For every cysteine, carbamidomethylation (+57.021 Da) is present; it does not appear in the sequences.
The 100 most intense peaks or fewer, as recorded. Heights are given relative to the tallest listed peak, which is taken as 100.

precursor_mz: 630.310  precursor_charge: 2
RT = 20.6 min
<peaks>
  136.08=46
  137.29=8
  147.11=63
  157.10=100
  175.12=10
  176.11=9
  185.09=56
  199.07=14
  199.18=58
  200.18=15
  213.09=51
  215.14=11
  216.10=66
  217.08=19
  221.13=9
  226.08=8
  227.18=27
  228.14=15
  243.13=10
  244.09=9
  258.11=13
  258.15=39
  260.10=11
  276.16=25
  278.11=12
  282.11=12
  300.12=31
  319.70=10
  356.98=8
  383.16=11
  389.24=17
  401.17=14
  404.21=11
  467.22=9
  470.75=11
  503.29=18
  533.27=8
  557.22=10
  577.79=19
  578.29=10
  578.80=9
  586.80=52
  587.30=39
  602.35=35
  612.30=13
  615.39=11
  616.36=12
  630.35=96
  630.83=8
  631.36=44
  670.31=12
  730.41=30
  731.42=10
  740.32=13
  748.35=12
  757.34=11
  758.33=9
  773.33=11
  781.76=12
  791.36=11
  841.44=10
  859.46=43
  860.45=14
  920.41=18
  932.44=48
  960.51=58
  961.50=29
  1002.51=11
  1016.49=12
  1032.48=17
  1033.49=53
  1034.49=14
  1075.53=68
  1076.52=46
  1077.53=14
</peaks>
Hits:
#1 SPDTENLNLEK, high
Modified residues: none
Theoretical neutral mass: 1258.6041 Da
Explained intensity: 56%
Backbone bonds with an ion: 10 of 10
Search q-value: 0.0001
Observed mass: 1258.605 Da
Labelled peaks:
147.11,y1
276.16,y2
389.24,y3
503.29,y4
616.36,y5
730.41,y6
859.46,y7
960.51,y8
1075.53,y9
586.80,y10(2+)
185.09,b2
300.12,b3
401.17,b4
757.34,b7
258.15,y2-18
841.44,y7-18
577.79,y10-18(2+)
578.29,y10-17(2+)
282.11,b3-18
383.16,b4-18
740.32,b7-17
157.10,a2
199.07,internal-DT-18
213.09,internal-PD
215.14,internal-LE-28
216.10,internal-EN-28
217.08,internal-DT
228.14,internal-NL
243.13,internal-LE
244.09,internal-EN
557.22,internal-PDTEN
670.31,internal-PDTENL
587.30,y10(2+)+i
731.42,y6+i
961.50,y8+i

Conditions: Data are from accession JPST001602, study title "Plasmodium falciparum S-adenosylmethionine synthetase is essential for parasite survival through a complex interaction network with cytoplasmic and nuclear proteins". Recorded for this sample: organism: Plasmodium falciparum; strain: NF54; extract: streptavidin pull-down of biotinylated proteins; method: nanoLC-MS/MS Orbitrap Exploris 480 DDA positive mode. The protease here was trypsin. Peptide fragmentation: HCD.